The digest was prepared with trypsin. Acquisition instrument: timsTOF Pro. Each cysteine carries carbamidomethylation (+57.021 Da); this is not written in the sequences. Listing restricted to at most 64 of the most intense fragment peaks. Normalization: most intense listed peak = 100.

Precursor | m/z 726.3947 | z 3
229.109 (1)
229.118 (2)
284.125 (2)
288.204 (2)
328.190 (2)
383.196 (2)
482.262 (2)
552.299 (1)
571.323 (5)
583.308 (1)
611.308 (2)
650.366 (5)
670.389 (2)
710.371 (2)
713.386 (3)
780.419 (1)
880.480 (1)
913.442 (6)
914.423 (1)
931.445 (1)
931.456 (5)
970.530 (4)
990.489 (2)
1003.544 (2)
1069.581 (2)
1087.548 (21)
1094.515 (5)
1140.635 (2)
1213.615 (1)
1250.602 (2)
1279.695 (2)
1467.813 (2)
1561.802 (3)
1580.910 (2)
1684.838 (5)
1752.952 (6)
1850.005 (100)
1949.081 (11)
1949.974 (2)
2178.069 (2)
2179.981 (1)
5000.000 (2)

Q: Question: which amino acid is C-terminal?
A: Arginine [R].

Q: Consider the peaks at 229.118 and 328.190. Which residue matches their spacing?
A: The gap is 99.072, which matches valine (V), residue mass 99.068.

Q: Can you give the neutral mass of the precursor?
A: That works out to 2176.162 Da: (m/z − 1.00728) × 3.

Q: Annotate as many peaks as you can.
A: 288.20 y2 +IR, 571.32 y5 +PAD, 670.39 y6 +V, 970.53 y9 +GDK, 1069.58 y10 +V, 1140.64 y11 +A, 1467.81 y14 +VEV, 1580.91 y15 +I, 1752.95 y17 +GD, 1850.01 y18 +P, 1949.08 y19 +V, 650.37 y19^3, 229.12 b2 +DL, 328.19 b3 +V, 482.26 b5 +PG, 710.37 b7 +DI, 284.13 internal PAD, 383.20 internal PGDI, 611.31 internal PGDIVE

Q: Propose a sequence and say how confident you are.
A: {"DLVPGDIVEVAVGDKVPADIR": 0.90}